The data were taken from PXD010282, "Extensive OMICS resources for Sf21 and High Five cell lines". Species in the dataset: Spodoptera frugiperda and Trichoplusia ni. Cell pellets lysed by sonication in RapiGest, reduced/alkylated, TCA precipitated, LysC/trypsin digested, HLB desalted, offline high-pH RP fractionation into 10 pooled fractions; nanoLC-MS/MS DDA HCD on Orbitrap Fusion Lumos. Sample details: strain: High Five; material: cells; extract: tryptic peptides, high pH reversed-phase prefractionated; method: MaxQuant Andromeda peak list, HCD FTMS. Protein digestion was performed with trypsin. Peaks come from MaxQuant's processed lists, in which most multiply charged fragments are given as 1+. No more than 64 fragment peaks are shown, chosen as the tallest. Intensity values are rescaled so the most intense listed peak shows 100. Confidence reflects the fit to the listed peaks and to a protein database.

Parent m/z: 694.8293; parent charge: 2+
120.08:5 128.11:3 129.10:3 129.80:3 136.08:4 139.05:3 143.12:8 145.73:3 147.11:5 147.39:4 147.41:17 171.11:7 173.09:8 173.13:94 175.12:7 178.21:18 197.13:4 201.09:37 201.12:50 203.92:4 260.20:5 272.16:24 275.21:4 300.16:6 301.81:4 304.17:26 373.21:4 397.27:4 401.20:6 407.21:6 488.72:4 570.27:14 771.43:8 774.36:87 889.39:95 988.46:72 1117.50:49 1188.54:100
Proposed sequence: SIAEVN[+0.9840]GFYTMR (0.99)
Formula: C61H93N15O20S
Monoisotopic mass: 1387.6442 Da
Share of listed intensity explained: 83%
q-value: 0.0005
Source protein: ER membrane protein complex subunit 10 (LOC113508312, A0A7E5X330)
Taxon: Trichoplusia ni
Precursor neutral mass: 1387.644 Da
Fragment matches: 120.08 Imm-F, 136.08 Imm-Y, 173.09 int AE-CO, 173.13 a2, 175.12 y1, 201.09 int AE, 201.12 b2, 272.16 b3, 300.16 int AEV, 373.21 a4, 401.20 b4, 407.21 y3, 570.27 y4, 774.36 y6, 889.39 y7, 988.46 y8, 1117.50 y9, 1188.54 y10